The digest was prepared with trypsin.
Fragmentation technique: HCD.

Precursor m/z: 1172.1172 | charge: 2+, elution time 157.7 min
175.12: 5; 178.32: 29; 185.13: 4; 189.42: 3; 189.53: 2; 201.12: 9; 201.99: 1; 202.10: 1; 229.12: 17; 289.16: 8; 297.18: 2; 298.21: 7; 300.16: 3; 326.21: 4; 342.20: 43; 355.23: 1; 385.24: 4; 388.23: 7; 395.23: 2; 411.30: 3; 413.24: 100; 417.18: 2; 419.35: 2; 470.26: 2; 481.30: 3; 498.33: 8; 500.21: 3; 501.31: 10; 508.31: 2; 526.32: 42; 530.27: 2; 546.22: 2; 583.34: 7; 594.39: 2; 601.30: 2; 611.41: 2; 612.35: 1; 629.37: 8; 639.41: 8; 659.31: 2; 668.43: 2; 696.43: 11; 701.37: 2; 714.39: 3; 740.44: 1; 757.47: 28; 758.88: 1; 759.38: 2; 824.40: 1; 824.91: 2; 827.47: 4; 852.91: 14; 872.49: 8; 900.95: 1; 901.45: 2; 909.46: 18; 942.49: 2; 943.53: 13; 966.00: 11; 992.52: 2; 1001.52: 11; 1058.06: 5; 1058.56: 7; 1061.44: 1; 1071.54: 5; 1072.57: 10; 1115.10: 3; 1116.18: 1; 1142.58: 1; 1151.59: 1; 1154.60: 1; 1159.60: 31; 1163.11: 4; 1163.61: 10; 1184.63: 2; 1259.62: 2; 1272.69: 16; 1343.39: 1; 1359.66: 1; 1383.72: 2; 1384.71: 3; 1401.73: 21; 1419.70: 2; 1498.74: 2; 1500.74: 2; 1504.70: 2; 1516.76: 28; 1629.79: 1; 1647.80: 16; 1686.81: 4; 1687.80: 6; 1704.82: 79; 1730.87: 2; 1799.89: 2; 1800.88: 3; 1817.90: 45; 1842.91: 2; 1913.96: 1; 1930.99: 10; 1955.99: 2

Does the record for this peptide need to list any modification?
The answer is no.

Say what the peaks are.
{"y1 +R": 175.12, "y2 +N": 289.16, "y3 +V": 388.23, "y4 +L": 501.31, "y5 +Q": 629.37, "y6 +K": 757.47, "y7 +D": 872.49, "y8 +A": 943.53, "y9 +E": 1072.57, "y10 +S": 1159.60, "y11 +L": 1272.69, "y12 +E": 1401.73, "y12^2+": 701.37, "y13 +D": 1516.76, "y13^2+": 758.88, "y14 +M": 1647.80, "y14^2+": 824.40, "y15 +G": 1704.82, "y15^2+": 852.91, "y16 +L": 1817.90, "y16^2+": 909.46, "y17 +I": 1930.99, "y17^2+": 966.00, "y18^2+ +A": 1001.52, "y19^2+ +I": 1058.06, "b2 +DI": 229.12, "b3 +I": 342.20, "b4 +A": 413.24, "b5 +I": 526.32, "b6 +L": 639.41, "b7 +G": 696.43, "b8 +M": 827.47, "b9 +D": 942.49, "b10 +E": 1071.54, "b11 +L": 1184.63, "b17": 1842.91, "b18 +L": 1955.99, "y5-NH3": 612.35, "y6-NH3": 740.44, "y10-NH3": 1142.58, "y12-H2O": 1383.72, "y12-NH3": 1384.71, "y13-H2O": 1498.74, "y14-H2O": 1629.79, "y15-H2O": 1686.81, "y15-NH3": 1687.80, "y16-H2O": 1799.89, "y16-NH3": 1800.88, "y16-NH3^2+": 900.95, "y17-NH3": 1913.96, "y18-H2O^2+": 992.52, "b4-H2O": 395.23, "b5-H2O": 508.31, "a2": 201.12, "a4": 385.24, "a5": 498.33, "a6": 611.41, "a7": 668.43, "p-H2O^2+": 1163.11, "p-NH3^2+": 1163.61, "internal-IA": 185.13, "internal-IIA": 298.21, "internal-AILG": 355.23, "internal-IIAI": 411.30, "internal-LGMD": 417.18, "y13^2+ iso1": 759.38, "y14^2+ iso1": 824.91, "y16-NH3^2+ iso1": 901.45, "y19^2+ iso1": 1058.56}

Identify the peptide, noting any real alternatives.
DIIAILGMDELSEADKQLVNR (confidence 99%)

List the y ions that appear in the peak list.
y1, y2, y3, y4, y5, y6, y7, y8, y9, y10, y11, y12, y13, y14, y15, y16, y17, y18 and y19.

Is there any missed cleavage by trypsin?
Uncut after K16; total 1.